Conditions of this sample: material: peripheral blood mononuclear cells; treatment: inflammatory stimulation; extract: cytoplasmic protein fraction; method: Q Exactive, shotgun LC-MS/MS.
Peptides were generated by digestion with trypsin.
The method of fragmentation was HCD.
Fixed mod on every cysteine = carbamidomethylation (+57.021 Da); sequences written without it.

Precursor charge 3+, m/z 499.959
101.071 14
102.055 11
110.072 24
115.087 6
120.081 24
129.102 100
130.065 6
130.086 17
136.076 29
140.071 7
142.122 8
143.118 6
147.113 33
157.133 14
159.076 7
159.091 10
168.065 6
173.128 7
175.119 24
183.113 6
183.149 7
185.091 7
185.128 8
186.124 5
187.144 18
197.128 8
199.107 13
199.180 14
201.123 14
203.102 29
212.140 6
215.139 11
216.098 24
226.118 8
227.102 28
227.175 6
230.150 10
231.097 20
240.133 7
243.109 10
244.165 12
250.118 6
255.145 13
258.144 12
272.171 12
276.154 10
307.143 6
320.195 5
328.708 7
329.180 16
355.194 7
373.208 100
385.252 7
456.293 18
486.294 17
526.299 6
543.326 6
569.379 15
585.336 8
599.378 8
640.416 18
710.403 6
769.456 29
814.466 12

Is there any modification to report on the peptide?
Modifications to report: none.

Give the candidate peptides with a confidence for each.
ITKNQVSQLLPEK
Match confidence: 0.99
Next best: nothing close

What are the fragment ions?
imm(Q) 101.071 | imm(E) 102.055 | y1-H2O 129.102 | y1-NH3 130.086 | y1 147.113 | a2 187.144 | b2-H2O 197.128 | b2 215.139 | y2-H2O 258.144 | y2 276.154 | internal-SQL 329.180 | y3-H2O 355.194 | y3 373.208 | y4 486.294 | b5 585.336 | y5 599.378 | y6-NH3 710.403 | y7 814.466